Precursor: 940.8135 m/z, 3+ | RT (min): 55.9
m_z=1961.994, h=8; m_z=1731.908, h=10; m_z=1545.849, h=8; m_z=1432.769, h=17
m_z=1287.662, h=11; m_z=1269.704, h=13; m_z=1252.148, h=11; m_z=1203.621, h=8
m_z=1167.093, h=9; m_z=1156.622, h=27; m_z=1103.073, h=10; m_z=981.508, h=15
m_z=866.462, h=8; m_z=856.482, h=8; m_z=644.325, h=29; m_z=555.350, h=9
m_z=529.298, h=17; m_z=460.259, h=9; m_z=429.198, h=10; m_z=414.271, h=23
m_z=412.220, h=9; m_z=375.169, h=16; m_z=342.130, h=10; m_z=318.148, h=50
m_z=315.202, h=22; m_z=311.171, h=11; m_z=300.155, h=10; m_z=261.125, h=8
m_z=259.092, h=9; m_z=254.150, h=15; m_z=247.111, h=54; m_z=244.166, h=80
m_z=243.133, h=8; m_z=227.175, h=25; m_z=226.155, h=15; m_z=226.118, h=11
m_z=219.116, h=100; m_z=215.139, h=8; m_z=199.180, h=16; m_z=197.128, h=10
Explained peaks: y2 +PK (244.17); y3 +A (315.20); y4 +V (414.27); y5 +D (529.30); y6 +N(+0.98) (644.33); y8 +LV (856.48); y11 +GDK (1156.62); y12 +I (1269.70); y13 +Y (1432.77); y14 +L (1545.85); y16 +GE (1731.91); y16 2+ (866.46); y18 +TE (1961.99); y18 2+ (981.51); y21 2+ +EEI (1167.09); y23 2+ +GL (1252.15); y24 2+ +A (1287.66); b2 +M(+15.99)V (247.11); b3 +A (318.15); b4 +G (375.17); y2-H2O (226.16); b3-CH4SO (254.15); b4-CH4SO (311.17); a2 (219.12); int IT-H2O (197.13); int IT (215.14); int LE (243.13); int EE (259.09); int GLE (300.16); int GLEE (429.20)
Interpretation: M(+15.99)VAGLEEITEGELYIGDKLVN(+0.98)DVAPK
Assignment confidence: 0.99
Precursor mass error: +1.3 ppm
Matched intensity: 85%
Bond coverage: 16 of 25
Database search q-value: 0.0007
Measured neutral mass: 2819.419 Da
Stretches of unproven order: M1-V2, E6-I8, T9-E10, G11-E12, G16-K18, L19-V20, P25-K26

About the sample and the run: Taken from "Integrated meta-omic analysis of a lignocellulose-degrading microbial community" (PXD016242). Experimental condition: organism: SEM1b microbial consortium (Ruminiclostridium thermocellum, Coprothermobacter proteolyticus, Methanothermobacter thermautotrophicus and others); material: cells from culture; medium: spruce cellulose medium; time: 23 h. The digesting enzyme was trypsin. Spectra were recorded on Q Exactive using HCD fragmentation.